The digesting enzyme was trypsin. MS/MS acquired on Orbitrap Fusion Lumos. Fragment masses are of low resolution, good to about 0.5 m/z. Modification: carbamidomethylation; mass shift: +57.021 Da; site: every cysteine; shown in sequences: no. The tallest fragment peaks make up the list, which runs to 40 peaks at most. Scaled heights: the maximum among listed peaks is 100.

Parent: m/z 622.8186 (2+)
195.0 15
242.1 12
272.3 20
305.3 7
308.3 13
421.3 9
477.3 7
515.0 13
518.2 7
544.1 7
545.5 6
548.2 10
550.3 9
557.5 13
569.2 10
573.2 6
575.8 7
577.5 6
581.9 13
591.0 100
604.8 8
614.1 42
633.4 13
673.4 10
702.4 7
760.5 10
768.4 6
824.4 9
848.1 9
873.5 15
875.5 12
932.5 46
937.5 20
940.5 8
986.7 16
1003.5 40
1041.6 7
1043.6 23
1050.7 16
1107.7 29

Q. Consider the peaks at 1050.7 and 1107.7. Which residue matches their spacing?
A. The gap comes to 57.0. The residue that fits is glycine (G), residue mass 57.0.

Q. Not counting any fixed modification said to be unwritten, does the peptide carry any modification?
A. Yes: oxidation on M6.

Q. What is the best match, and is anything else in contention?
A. HGILEM(ox)ATATGK
P(correct): 0.99

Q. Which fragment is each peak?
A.
m/z 195.0: b2
m/z 305.3: y3
m/z 308.3: b3
m/z 421.3: b4
m/z 477.3: y5
m/z 545.5: y11-H2O²⁺
m/z 548.2: y6
m/z 550.3: b5
m/z 614.1: precursor-H2O²⁺
m/z 768.4: b7
m/z 824.4: y8
m/z 937.5: y9
m/z 940.5: b9
m/z 1041.6: b10
m/z 1050.7: y10
m/z 1107.7: y11

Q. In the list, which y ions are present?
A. y3, y5, y6, y8, y9, y10 and y11.